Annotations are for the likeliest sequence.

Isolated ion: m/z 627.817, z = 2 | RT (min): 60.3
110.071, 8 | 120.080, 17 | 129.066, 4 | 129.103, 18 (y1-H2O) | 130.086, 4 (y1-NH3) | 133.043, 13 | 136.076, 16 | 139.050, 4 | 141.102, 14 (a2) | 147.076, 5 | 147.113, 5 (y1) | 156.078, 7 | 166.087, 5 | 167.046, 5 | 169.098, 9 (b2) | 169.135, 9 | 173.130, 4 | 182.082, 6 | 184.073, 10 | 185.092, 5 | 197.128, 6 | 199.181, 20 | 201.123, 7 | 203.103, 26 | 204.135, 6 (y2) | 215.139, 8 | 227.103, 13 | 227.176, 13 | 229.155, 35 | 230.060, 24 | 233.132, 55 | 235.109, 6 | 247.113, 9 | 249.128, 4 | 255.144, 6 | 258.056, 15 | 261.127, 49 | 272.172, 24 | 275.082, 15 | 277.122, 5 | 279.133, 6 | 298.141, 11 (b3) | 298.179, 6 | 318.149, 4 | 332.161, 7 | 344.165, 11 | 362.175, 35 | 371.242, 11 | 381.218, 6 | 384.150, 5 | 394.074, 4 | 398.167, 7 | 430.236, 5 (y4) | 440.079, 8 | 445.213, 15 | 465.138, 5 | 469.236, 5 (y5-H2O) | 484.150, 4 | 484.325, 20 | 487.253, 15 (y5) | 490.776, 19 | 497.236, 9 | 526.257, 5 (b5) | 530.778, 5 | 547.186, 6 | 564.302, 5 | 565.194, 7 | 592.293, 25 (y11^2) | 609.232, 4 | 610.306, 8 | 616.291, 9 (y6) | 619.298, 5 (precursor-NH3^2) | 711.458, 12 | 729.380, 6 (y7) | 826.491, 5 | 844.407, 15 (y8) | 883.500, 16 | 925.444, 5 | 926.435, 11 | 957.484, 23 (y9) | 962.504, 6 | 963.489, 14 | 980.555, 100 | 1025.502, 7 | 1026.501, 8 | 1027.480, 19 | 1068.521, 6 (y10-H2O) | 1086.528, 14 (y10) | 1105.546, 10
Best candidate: APELDIEGPEGK
Est. probability: 99%
Other possibilities: nothing close
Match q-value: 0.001
Precursor neutral mass: 1253.619 Da

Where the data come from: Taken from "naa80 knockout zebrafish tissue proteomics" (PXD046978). Biological source: Danio rerio. The sample: material: gut; genotype: wild type. Proteolytic enzyme: trypsin. The instrument was Orbitrap Exploris 480, and the fragmentation method was HCD.